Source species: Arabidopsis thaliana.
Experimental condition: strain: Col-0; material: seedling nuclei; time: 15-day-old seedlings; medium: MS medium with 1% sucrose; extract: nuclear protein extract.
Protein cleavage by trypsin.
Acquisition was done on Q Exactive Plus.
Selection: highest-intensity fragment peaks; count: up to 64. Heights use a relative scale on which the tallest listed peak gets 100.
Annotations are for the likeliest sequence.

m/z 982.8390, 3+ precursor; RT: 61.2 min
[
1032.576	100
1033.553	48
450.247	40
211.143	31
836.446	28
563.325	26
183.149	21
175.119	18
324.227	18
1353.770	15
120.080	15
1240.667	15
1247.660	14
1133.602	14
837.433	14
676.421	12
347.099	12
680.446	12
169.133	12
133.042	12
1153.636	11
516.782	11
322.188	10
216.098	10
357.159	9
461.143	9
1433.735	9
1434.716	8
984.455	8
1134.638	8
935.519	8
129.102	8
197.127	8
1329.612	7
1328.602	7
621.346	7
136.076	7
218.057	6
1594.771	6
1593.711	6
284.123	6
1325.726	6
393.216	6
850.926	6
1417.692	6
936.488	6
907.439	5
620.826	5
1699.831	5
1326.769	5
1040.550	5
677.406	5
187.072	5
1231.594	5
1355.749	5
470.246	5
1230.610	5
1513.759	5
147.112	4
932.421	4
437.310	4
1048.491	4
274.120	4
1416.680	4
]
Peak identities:
| m/z | ion |
|---|---|
| 175.119 | y1 +R |
| 322.188 | y2 +F |
| 450.247 | y4 +GA |
| 563.325 | y5 +I |
| 676.421 | y6 +I |
| 836.446 | y7 +C[Carbamidomethyl] |
| 935.519 | y8 +V |
| 1032.576 | y9 +P |
| 516.782 | y9++ |
| 1133.602 | y10 +T |
| 1247.660 | y11 +N |
| 1433.735 | y13 +GE |
| 211.143 | b2 +IP |
| 324.227 | b3 +L |
| 437.310 | b4 +L |
| 680.446 | b6 +SR |
| 1153.636 | b10 |
| 1240.667 | b11 +S |
| 620.826 | b11++ |
| 1353.770 | b12 +I |
| 1513.759 | b13 +C[Carbamidomethyl] |
| 1699.831 | b15 +GE |
| 907.439 | b16++ +N |
| 1230.610 | y11-NH3 |
| 1416.680 | y13-NH3 |
| 183.149 | a2 |
| 169.133 | internal PV-CO |
| 187.072 | internal GE |
| 197.127 | internal PV |
| 216.098 | internal NT |
| 218.057 | internal C[Carbamidomethyl]G |
| 274.120 | internal IC[Carbamidomethyl] |
| 347.099 | internal C[Carbamidomethyl]GE |
| 357.159 | internal PVC[Carbamidomethyl] |
| 461.143 | internal C[Carbamidomethyl]GEN |
| 470.246 | internal PVC[Carbamidomethyl]I |
| 120.080 | immonium F |
| 133.042 | immonium C(cam) |
| 1417.692 | y13-NH3 M+1 |
Top hit: IPLLSRPNFDSIC[Carbamidomethyl]GENTPVC[Carbamidomethyl]IIGAFR
Probability correct: 99%
Next best: n/a
Theoretical neutral mass: 2945.4892 Da
Explained intensity: 73%
Bonds covered: 18 of 25
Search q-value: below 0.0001
Stretches of unproven order: I1-P2, S5-R6, P7-D10, G14-E15, G23-A24